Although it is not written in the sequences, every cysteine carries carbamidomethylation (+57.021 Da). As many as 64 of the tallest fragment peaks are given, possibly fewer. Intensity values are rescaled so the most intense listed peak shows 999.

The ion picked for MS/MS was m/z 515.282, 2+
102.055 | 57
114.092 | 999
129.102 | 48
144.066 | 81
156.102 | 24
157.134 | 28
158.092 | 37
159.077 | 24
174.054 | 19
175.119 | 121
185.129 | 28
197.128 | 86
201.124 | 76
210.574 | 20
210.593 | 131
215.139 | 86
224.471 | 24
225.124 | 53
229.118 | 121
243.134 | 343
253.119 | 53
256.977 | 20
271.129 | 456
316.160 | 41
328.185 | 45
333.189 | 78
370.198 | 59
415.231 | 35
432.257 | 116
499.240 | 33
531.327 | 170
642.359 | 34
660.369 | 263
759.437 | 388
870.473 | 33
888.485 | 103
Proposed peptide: [+42.0106]-VEVEVVGTR
Match confidence: 0.85
Chemical formula: C44H76N12O16 | Theoretical neutral mass: 1028.5502 Da | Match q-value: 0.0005 | Source protein: OmpA family protein (H16_A0788, Q0KDI6) | Residues: 206-214 | Observed mass: 1028.549 Da | Stretches of unproven order: G7-T8
Identified fragments: [(175.119, "y1"), (333.189, "y3"), (432.257, "y4"), (531.327, "y5"), (660.369, "y6"), (759.437, "y7"), (888.485, "y8"), (271.129, "b2"), (370.198, "b3"), (499.240, "b4"), (158.092, "y1-NH3"), (316.160, "y3-NH3"), (415.231, "y4-NH3"), (642.359, "y6-H2O"), (870.473, "y8-H2O"), (253.119, "b2-H2O"), (114.092, "a1"), (243.134, "a2"), (159.077, "internal-GT"), (201.124, "internal-EV-CO"), (229.118, "internal-EV"), (328.185, "internal-VEV"), (102.055, "imm. E")]

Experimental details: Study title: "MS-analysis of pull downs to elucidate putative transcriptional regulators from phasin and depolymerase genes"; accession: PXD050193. This one is from Cupriavidus necator H16. Peptides were generated by digestion with trypsin. The instrument used was Q Exactive HF. Fragments with a clear isotope pattern were recalculated as singly charged ions.